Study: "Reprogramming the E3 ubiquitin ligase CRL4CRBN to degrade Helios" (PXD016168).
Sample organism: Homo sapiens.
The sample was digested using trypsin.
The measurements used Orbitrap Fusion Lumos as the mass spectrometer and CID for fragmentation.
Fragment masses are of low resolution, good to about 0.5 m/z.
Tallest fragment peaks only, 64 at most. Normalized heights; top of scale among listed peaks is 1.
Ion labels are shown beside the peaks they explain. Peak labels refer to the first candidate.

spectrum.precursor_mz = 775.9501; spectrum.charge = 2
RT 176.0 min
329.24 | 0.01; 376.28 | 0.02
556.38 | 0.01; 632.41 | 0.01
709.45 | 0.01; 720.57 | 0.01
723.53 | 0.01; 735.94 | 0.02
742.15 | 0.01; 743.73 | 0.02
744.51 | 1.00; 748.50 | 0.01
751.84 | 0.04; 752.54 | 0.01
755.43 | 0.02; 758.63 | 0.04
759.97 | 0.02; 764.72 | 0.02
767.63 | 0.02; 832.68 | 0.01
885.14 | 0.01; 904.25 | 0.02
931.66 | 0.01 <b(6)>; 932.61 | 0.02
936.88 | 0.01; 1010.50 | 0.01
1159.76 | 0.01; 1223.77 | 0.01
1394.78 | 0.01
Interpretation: (+229.16)-VINYLVM(+15.99)LNAR
P(correct): 90%
Chemical formula: C67[13C]4H120N17[15N]O18S; Calculated mass: 1549.8853 Da; Intensity explained: 1%; Bonds covered: 1 of 10; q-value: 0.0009; Protein: Melanoma-associated antigen 9 (MAGEA9, P43362); Residues: 285-295; Organism: Homo sapiens; Neutral mass: 1549.886 Da; Order not shown by the fragments: V1-V6, M7-R11